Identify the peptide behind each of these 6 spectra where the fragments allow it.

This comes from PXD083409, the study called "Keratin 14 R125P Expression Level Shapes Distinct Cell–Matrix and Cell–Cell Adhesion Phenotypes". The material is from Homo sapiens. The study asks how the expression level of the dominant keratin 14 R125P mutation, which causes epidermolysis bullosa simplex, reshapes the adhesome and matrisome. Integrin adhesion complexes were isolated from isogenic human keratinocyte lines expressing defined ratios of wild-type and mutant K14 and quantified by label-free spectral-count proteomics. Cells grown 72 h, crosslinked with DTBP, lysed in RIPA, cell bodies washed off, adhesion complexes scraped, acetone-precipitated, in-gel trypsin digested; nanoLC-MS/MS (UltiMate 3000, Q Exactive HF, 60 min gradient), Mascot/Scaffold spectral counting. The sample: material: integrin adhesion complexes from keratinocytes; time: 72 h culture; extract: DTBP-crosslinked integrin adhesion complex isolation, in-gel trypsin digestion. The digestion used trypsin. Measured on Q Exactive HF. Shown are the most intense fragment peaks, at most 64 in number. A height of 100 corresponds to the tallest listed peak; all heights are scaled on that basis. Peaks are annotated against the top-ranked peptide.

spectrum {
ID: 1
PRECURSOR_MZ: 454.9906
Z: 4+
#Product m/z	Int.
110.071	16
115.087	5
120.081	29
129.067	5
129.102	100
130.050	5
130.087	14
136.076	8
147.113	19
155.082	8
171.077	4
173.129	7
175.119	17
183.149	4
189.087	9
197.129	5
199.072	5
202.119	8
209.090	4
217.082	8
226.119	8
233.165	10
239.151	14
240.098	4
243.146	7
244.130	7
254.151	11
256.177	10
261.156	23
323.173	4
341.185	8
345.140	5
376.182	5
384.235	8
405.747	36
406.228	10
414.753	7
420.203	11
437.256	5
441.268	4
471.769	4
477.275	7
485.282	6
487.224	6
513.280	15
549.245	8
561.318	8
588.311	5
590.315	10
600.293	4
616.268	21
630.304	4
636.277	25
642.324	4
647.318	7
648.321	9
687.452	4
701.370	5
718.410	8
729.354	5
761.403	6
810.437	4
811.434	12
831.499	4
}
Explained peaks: b2-NH3++ (120.081) | y1-H2O (129.102) | y1-NH3 (130.087) | y1 (147.113) | b2-NH3 (239.151) | y2-H2O (243.146) | y2-NH3 (244.130) | b2 (256.177) | y2 (261.156) | int. SEQ (345.140) | y3 (376.182) | b3 (384.235) | y8-NH3++ (471.769) | a4 (485.282) | b4 (513.280) | y5 (590.315) | b5 (642.324) | y6 (718.410) | b6 (729.354) | y7 (831.499)
Sequence: VRQEESEQIKTLN[Deamidated]NK [very high, 98%]
Error: +0.4 ppm
Bonds covered: 11 of 14
From protein: Keratin, type II cytoskeletal 7 (KRT7, P08729)
Residues: 87-101

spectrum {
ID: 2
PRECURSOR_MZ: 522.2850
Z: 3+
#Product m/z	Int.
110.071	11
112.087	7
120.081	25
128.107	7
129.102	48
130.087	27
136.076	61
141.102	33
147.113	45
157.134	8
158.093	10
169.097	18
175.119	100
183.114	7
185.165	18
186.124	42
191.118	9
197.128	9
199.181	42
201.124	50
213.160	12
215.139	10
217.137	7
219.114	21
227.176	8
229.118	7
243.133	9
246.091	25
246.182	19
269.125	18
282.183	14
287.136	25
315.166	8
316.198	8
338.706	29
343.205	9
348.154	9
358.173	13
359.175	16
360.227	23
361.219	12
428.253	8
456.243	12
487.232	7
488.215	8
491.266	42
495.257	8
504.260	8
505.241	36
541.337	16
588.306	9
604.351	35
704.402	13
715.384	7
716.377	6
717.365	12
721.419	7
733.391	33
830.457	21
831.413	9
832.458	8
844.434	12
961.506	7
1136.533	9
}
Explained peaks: y1-H2O (129.102) | y1-NH3 (130.087) | Imm-Y (136.076) | y1 (147.113) | a2 (199.181) | b2 (227.176) | y2 (246.182) | int. LMN (359.175) | y3 (360.227) | int. LK[Carbamidomethyl]E (428.253) | y4 (491.266) | b4 (541.337) | y5 (604.351) | b5 (704.402) | y6-H2O (715.384) | y6 (733.391) | b6 (832.458) | y7-NH3 (844.434) | b7 (961.506) | y9-NH3 (1136.533)
Sequence: LLK[Carbamidomethyl]EYQELMNVK [moderate, 70%]

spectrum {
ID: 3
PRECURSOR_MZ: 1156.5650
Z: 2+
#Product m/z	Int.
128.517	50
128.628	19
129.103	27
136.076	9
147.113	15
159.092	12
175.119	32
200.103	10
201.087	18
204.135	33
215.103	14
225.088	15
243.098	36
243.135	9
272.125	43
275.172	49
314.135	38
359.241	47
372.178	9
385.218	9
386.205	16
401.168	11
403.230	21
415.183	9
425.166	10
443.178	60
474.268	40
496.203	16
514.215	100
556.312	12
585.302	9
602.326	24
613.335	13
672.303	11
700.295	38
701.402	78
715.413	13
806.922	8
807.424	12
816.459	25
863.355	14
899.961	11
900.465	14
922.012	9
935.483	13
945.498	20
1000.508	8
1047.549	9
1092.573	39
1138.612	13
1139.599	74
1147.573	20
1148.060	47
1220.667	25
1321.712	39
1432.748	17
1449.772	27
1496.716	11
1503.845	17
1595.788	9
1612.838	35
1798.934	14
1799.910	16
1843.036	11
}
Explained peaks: y1-H2O (129.103) | Imm-Y (136.076) | y1 (147.113) | Imm-W (159.092) | int. QA (200.103) | int. EA (201.087) | y2 (204.135) | a2 (215.103) | b2-H2O (225.088) | b2 (243.098) | int. AEA (272.125) | y3 (275.172) | b3 (314.135) | y4-H2O (385.218) | y4-NH3 (386.205) | int. EAEA (401.168) | y4 (403.230) | a4 (415.183) | b4-H2O (425.166) | b4 (443.178) | y5 (474.268) | b5-H2O (496.203) | b5 (514.215) | y6-NH3 (585.302) | y6 (602.326) | a6 (672.303) | b6 (700.295) | y7 (715.413) | y14++ (806.922) | y14++ isotope (807.424) | y8 (816.459) | b7 (863.355) | y15++ (899.961) | y15++ isotope (900.465) | y16++ (935.483) | y9 (945.498) | y10 (1092.573) | parent-NH3++ (1148.060) | y11 (1220.667) | y12 (1321.712) | y13-NH3 (1432.748) | y13 (1449.772) | y14 (1612.838)
Sequence: [Acetyl]-AEAEAWYQTKFETLQAQAGK [high, 90%]
Error: +1.5 ppm
Bonds covered: 18 of 19
From protein: Keratin, type II cytoskeletal 7 (KRT7, P08729)
Residues: 277-296

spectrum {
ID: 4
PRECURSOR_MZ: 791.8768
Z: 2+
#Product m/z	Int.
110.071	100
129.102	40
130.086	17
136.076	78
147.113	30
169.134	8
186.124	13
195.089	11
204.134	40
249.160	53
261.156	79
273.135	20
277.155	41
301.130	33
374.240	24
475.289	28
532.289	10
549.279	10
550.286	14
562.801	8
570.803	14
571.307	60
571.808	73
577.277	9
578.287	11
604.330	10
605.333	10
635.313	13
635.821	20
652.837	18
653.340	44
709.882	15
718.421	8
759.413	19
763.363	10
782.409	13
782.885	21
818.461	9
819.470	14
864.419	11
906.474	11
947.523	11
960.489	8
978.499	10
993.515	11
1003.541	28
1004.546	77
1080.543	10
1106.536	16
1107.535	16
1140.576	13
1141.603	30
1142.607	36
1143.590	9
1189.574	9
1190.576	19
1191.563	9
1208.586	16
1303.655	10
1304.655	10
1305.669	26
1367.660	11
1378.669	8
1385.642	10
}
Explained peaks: y6 (532.289) | y9 (759.413) | y10 (906.474) | y11 (993.515) | y12 (1080.543) | y15 (1367.660)
Sequence: QSS[Formyl]ATSSFGGLGGGSVR [very low, 15%] / [Formyl]-QSSATSSFGGLGGGSVR [very low, 10%] / QSSAT[Formyl]SSFGGLGGGSVR [very low, 10%]

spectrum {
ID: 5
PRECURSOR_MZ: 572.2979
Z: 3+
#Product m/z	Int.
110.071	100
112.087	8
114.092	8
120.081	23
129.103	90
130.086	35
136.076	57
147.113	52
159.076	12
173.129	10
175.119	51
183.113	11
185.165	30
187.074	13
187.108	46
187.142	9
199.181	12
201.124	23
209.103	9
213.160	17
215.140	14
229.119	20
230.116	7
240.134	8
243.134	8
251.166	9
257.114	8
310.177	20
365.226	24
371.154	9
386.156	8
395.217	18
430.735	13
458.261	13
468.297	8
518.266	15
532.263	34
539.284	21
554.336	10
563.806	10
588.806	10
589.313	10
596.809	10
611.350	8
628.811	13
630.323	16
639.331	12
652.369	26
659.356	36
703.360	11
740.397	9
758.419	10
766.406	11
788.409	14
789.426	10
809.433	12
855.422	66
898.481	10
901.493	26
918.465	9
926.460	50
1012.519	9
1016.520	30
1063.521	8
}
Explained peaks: Imm-H (110.071) | Imm-R-NH3 (112.087) | y1-H2O (129.103) | y1-NH3 (130.086) | Imm-Y (136.076) | y1 (147.113) | int. EG-CO (159.076) | int. EG (187.074) | int. AH (209.103) | int. LT (215.140) | int. TQ (230.116) | int. LE (243.134) | y2 (310.177) | y6++ (395.217) | y7++ (430.735) | b9++ (532.263) | y4 (539.284) | b4 (554.336) | b10++ (588.806) | b5 (611.350) | b11-H2O++ (630.323) | b11++ (639.331) | y5 (652.369) | b12++ (703.360) | b6 (740.397) | y6 (789.426) | b7 (855.422) | b8 (926.460) | b9 (1063.521)
Sequence: [Acetyl]-RLLEGEDAHLTQYK [low, 60%]

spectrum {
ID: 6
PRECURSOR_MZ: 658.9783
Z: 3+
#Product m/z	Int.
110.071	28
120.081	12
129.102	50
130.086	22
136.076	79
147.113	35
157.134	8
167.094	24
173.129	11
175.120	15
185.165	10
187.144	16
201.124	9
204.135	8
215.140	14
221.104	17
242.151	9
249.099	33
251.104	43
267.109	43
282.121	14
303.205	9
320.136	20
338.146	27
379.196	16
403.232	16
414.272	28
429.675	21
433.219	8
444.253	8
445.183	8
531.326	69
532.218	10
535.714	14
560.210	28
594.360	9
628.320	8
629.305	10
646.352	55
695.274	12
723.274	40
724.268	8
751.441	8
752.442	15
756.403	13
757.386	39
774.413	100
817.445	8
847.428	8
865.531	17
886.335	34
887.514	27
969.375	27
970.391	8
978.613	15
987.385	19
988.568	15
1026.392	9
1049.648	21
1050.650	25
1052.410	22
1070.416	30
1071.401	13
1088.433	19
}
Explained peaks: Imm-H (110.071) | y1-H2O (129.102) | y1-NH3 (130.086) | Imm-Y (136.076) | y1 (147.113) | int. TI-CO (187.144) | int. TI (215.140) | int. IQ (242.151) | a2 (251.104) | int. SH[Carbamidomethyl] (282.121) | y6-NH3++ (379.196) | y7++ (444.253) | int. YSH[Carbamidomethyl] (445.183) | y4 (531.326) | a4 (532.218) | b8-H2O++ (535.714) | b4 (560.210) | y5 (646.352) | a5 (695.274) | b5 (723.274) | y6-H2O (756.403) | y6-NH3 (757.386) | y6 (774.413) | b6 (886.335) | b7-H2O (969.375) | b7 (987.385) | b8-H2O (1070.416) | b8 (1088.433)
Sequence: DYSH[Carbamidomethyl]YYTTIQDLRDK [moderate, 70%]